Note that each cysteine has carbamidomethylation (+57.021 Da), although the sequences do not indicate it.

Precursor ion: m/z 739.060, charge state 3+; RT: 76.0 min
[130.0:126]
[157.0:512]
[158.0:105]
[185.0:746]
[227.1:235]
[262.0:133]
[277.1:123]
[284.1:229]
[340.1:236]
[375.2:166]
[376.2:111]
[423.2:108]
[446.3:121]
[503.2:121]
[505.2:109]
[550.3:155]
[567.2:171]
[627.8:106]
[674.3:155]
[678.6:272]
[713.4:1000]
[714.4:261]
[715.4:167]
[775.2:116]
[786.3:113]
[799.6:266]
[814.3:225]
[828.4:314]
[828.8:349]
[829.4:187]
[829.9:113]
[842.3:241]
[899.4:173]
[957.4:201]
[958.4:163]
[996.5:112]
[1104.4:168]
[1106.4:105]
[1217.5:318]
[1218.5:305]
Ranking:
1) ALVFEPELVLM(+15.99)DEPLGALDK: 99%
Mods: oxidation on M11; Backbone bonds with an ion: 14 of 19; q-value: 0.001; Residues the ladder does not order: A1-L2, F4-E5, P6-E7, P14-L15, D19-K20
Peak annotations:
| m/z | ion |
|---|---|
| 130.0 | y1-NH3 |
| 157.0 | a2 |
| 185.0 | b2 |
| 262.0 | y2 |
| 284.1 | b3 |
| 375.2 | y3 |
| 446.3 | y4 |
| 503.2 | y5 |
| 713.4 | y7 |
| 714.4 | y7 isotope |
| 786.3 | b7 |
| 828.8 | y15(2+) |
| 842.3 | y8 |
| 899.4 | b8 |
| 957.4 | y9 |
| 1104.4 | y10 |
| 1217.5 | y11 |
| 1218.5 | y11 isotope |

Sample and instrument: Surface-seawater microbial communities were sampled at five major sites along a tropical Pacific transect running from iron-limited to nitrogen-limited waters, alongside nutrient-addition bioassays and fluorescence measurements. The metaproteomes, focused on Prochlorococcus nutrient-stress and photosystem proteins, were compared across the iron-to-nitrogen limitation transition. The peptides result from digestion with trypsin. The spectra were recorded on Orbitrap Fusion. Fragments were measured at unit resolution, so match them within 0.5 m/z.